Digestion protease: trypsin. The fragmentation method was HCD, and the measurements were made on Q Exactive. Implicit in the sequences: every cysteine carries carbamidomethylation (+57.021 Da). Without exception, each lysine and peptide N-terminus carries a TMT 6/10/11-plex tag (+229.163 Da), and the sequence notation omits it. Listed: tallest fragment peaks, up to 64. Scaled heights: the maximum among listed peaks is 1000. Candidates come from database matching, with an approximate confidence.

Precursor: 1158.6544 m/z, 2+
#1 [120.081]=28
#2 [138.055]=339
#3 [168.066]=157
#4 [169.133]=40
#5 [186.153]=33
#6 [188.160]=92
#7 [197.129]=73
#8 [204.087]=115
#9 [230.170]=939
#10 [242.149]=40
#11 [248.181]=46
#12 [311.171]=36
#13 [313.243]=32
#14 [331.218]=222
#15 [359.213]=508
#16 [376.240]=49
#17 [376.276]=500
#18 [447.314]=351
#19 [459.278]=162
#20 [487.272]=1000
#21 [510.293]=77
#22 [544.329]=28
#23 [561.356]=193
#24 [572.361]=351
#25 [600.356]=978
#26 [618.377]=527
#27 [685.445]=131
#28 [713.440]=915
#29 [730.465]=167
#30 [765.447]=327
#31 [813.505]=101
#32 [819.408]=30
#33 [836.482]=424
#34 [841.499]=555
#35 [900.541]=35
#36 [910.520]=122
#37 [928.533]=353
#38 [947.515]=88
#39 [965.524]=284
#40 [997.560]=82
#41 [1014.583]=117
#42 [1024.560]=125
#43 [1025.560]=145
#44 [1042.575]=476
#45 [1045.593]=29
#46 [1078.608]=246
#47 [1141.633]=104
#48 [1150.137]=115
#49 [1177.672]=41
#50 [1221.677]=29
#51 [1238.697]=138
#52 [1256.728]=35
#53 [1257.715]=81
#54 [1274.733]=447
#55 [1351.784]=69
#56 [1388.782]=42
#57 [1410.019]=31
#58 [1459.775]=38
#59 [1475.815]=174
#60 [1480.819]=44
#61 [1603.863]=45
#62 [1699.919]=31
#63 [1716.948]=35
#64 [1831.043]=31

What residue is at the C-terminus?
Lysine, K.

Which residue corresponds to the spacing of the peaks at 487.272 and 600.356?
Delta = 113.084; match: leucine or isoleucine (L/I) (residue mass 113.084).

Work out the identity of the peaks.
376.276 y1 | 447.314 y2 | 561.356 y3 | 618.377 y4 | 765.447 y5 | 836.482 y6 | 965.524 y7 | 1078.608 y8 | 1177.672 y9 | 1274.733 y10 | 1388.782 y11 | 1475.815 y12 | 1603.863 y13 | 1716.948 y14 | 359.213 b1 | 487.272 b2 | 600.356 b3 | 713.440 b4 | 841.499 b5 | 928.533 b6 | 1042.575 b7 | 1238.697 b9 | 1351.784 b10 | 1480.819 b11 | 544.329 y3-NH3 | 947.515 y7-H2O | 1256.728 y10-H2O | 1257.715 y10-NH3 | 1699.919 y14-NH3 | 910.520 b6-H2O | 1024.560 b7-H2O | 1221.677 b9-NH3 | 331.218 a1 | 459.278 a2 | 572.361 a3 | 685.445 a4 | 813.505 a5 | 900.541 a6 | 1014.583 a7 | 1150.137 precursor-NH3 2+ | 169.133 internal PV-CO | 197.129 internal PV | 242.149 internal QL | 311.171 internal NPV | 510.293 internal PVLEA | 120.081 F immonium | 230.170 intact tag | 1025.560 b7-H2O iso1

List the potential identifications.
EQLLQSNPVLEAFGNAK [99%]